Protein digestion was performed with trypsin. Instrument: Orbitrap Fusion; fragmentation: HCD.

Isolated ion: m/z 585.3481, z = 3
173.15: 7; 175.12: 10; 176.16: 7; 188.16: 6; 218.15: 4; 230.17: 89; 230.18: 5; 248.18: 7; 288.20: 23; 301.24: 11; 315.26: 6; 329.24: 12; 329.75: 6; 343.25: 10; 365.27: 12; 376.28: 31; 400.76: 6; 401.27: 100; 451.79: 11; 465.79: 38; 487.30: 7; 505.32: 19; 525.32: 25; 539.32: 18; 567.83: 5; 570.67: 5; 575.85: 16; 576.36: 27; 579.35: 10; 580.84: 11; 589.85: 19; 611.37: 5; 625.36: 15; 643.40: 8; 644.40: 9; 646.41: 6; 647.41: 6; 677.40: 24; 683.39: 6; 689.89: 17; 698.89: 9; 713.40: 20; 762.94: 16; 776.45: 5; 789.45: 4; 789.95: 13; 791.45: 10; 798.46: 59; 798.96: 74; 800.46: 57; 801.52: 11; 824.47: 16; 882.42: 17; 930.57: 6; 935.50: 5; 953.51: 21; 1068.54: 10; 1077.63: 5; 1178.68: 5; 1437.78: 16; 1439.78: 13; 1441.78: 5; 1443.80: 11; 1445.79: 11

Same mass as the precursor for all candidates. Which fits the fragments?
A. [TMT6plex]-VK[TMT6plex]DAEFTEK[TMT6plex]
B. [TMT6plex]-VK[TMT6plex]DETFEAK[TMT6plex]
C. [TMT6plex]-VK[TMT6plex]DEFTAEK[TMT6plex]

C; [TMT6plex]-VK[TMT6plex]DEFTAEK[TMT6plex]. Counting the matched b and y ions gives 10 for A, 14 for B and 19 for C.

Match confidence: near certain, 99%
Fragment annotation: whole tag 230.17, a1 301.24, b1 329.24, y1 376.28, b3^2 401.27, b4^2 465.79, y2 505.32, b5^2 539.32, y3 576.36, prec-H2O^3 579.35, b6-H2O^2 580.84, b6^2 589.85, b7^2 625.36, y4 677.40, b8^2 689.89, y8^2 713.40, b3 801.52, y5 824.47, b4 930.57, y6-H2O 935.50, y6 953.51, y7 1068.54, b5 1077.63, b6 1178.68